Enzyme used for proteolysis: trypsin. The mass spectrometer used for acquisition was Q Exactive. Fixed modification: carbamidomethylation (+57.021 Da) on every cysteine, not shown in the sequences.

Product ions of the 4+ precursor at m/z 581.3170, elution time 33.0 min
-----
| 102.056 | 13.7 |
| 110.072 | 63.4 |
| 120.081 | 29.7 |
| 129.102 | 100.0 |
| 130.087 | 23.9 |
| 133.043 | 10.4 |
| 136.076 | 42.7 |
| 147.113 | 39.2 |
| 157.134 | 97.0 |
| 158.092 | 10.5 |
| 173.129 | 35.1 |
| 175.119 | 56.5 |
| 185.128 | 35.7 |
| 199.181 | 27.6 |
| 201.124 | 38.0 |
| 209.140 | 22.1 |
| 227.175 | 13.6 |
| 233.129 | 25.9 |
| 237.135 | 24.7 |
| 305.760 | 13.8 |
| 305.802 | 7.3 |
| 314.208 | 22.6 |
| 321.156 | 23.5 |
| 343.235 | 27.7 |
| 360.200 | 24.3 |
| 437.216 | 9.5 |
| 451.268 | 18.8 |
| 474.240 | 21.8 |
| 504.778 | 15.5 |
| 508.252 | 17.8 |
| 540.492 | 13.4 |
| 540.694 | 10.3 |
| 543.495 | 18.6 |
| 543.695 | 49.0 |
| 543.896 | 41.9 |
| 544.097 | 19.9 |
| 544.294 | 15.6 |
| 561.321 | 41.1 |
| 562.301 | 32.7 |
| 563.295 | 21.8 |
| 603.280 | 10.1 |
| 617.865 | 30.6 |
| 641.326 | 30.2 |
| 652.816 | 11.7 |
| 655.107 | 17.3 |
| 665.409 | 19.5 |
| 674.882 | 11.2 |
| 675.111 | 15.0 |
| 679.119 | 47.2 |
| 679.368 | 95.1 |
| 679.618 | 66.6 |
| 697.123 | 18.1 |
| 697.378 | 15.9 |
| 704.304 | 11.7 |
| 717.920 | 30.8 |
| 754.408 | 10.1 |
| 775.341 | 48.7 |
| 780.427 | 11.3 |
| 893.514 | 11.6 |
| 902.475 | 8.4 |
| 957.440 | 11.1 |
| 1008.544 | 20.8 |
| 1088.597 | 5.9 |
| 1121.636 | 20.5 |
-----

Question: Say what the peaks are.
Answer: 147.113: y1 +K; 343.235: y3 +PV; 665.409: y6 +HGK; 780.427: y7 +D; 893.514: y8 +I; 1008.544: y9 +D; 504.778: y9 2+; 1121.636: y10 +L; 561.321: y10 2+; 617.865: y11 2+ +I; 717.920: y13 2+ +SL; 704.304: b6; 775.341: b7 +A; 129.102: y1-H2O; 130.087: y1-NH3; 957.440: b9-H2O; 314.208: internal LSL; 102.056: E immonium; 110.072: H immonium; 133.043: C(cam) immonium

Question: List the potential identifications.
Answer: AKECSQALSLILDIDHGKPVK
ID confidence: almost certain

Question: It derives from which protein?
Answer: Platelet-activating factor acetylhydrolase (PLA2G7, Q13093), residues 226 to 246.

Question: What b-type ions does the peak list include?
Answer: b6 and b7.

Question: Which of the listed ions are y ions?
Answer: y1, y3, y6, y7, y8, y9, y10, y11 and y13.